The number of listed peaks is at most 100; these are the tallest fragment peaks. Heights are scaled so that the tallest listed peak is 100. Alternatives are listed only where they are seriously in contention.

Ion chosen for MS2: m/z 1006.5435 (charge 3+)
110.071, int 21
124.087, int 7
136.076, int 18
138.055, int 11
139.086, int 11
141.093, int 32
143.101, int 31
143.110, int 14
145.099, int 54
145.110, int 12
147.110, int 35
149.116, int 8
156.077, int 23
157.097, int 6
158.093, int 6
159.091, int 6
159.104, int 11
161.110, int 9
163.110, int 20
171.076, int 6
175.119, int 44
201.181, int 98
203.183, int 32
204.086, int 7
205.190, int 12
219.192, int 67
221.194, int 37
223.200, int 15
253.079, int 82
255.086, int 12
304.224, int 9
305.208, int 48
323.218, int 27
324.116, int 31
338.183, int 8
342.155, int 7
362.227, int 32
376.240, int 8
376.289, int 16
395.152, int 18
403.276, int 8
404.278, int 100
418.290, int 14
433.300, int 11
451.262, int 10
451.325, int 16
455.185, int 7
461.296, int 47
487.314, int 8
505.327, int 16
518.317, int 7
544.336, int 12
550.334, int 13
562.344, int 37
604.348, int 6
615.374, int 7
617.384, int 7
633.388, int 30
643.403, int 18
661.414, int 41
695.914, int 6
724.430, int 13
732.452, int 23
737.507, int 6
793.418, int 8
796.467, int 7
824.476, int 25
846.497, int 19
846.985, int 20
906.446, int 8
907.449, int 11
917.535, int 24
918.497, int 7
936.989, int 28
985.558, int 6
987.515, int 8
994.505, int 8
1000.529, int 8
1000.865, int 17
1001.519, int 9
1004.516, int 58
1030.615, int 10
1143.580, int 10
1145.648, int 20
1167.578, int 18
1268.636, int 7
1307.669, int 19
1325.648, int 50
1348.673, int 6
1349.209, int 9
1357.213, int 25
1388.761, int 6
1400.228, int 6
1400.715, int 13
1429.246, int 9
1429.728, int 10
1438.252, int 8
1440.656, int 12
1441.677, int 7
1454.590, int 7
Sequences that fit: {"(itraq8)-VTQVNAIDK(itraq8)DGTYPNNEVLYR": "99%"}
Calculated monoisotopic mass: 3016.6079 Da | Share of listed intensity explained: 36% | Bonds covered: 19 of 20 | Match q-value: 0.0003 | Protein match: Cj-cadherin (C7M84_005469, A0A3R7SUQ8) | Residues: 796-816 | Precursor neutral mass: 3016.609 Da
Fragment matches: y1 175.119, y2 338.183, y3 451.262, y4 550.334, y6 793.418, y7 907.449, y8 1004.516, y9 1167.578, y10 1268.636, y11 1325.648, y12 1440.656, y13++ 936.989, y14++ 994.505, y17++ 1143.580, y20++ 1307.669, b1 404.278, b2 505.327, b3 633.388, b4 732.452, b5 846.497, b6 917.535, b7 1030.615, b8 1145.648, b10++ 846.985, y1-NH3 158.093, b2-H2O 487.314, b3-H2O 615.374, a1 376.289, parent-H2O+++ 1000.529, parent-NH3+++ 1000.865, internal-PNNE 455.185, internal-IDK(itraq8) 661.414, Y immonium 136.076

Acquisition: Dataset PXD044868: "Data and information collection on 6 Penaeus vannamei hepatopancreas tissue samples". Sample source (organism): Penaeus vannamei. Sample details: material: hepatopancreas; treatment: white spot syndrome virus infection; time: 12 h post infection. Enzyme: trypsin. Instrument for these spectra: Q Exactive HF.